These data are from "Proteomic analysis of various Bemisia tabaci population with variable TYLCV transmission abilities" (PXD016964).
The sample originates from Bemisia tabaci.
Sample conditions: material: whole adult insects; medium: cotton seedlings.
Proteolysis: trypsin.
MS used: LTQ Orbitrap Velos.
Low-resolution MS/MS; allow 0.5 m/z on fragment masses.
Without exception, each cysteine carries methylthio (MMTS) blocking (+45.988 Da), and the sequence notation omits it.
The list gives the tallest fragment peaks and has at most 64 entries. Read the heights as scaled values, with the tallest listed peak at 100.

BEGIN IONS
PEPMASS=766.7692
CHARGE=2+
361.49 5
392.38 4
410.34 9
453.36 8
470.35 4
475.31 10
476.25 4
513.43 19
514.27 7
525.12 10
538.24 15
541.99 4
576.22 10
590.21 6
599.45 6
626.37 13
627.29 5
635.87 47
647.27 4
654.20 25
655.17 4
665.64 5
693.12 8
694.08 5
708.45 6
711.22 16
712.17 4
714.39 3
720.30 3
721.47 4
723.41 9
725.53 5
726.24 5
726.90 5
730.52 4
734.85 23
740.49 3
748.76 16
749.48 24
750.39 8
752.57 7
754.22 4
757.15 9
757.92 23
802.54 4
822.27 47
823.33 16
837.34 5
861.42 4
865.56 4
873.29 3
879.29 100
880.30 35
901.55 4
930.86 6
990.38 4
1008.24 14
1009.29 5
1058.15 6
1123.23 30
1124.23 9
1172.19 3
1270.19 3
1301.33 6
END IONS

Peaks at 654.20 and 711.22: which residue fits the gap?
The observed gap, 57.02, agrees with the residue mass of glycine (G), 57.02.

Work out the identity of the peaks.
mz,ion
475.31,y4
576.22,y5
822.27,y7
879.29,y8
1008.24,y9
1123.23,y10
635.87,y11^2
525.12,b4
654.20,b5
711.22,b6
1058.15,b9
1172.19,b10
1301.33,b11
990.38,y9-18
693.12,b6-18
757.92,precursor-18^2
476.25,y4 iso1
655.17,b5 iso1
694.08,b6-18 iso1
712.17,b6 iso1
823.33,y7 iso1
880.30,y8 iso1
1009.29,y9 iso1
1124.23,y10 iso1

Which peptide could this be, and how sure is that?
CLM(+15.99)DEGPCTNEGR - firm